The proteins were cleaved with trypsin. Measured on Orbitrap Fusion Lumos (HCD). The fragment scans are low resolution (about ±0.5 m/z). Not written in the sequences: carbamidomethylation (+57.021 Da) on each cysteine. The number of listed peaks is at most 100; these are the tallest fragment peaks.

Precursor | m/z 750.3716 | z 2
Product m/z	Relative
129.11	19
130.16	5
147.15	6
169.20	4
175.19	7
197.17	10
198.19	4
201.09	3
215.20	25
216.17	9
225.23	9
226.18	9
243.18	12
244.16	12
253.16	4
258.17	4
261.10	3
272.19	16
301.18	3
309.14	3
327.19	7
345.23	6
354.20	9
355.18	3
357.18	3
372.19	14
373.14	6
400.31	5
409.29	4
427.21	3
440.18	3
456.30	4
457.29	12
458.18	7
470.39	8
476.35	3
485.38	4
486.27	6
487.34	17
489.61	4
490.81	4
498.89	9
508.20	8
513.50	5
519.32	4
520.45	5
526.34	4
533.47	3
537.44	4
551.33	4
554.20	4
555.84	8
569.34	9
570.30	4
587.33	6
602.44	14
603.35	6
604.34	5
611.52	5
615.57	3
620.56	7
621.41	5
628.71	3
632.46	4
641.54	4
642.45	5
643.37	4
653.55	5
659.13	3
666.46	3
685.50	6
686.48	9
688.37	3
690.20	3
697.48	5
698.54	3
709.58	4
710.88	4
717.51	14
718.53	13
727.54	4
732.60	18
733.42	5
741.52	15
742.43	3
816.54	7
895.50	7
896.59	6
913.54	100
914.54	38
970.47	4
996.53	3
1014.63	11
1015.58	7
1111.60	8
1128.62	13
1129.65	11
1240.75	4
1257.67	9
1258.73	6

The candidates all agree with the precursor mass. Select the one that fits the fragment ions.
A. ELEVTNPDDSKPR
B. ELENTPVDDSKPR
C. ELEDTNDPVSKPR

B. Matched b and y ions per candidate: 12 for A, 18 for B and 11 for C.

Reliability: very strong, 99%
Explained peaks: 175.19 -> y1; 215.20 -> a2; 225.23 -> b2-H2O; 243.18 -> b2; 272.19 -> y2; 354.20 -> b3-H2O; 372.19 -> b3; 400.31 -> y3; 457.29 -> y8++; 470.39 -> y4-NH3; 486.27 -> b4; 487.34 -> y4; 498.89 -> y9-H2O++; 555.84 -> y10-H2O++; 569.34 -> b5-H2O; 587.33 -> b5; 602.44 -> y5; 603.35 -> y5 M+1; 666.46 -> b6-H2O; 717.51 -> y6; 741.52 -> precursor-H2O++; 816.54 -> y7; 895.50 -> y8-H2O; 913.54 -> y8; 914.54 -> y8 M+1; 1014.63 -> y9; 1015.58 -> y9 M+1; 1111.60 -> y10-NH3; 1128.62 -> y10; 1129.65 -> y10 M+1; 1257.67 -> y11; 1258.73 -> y11 M+1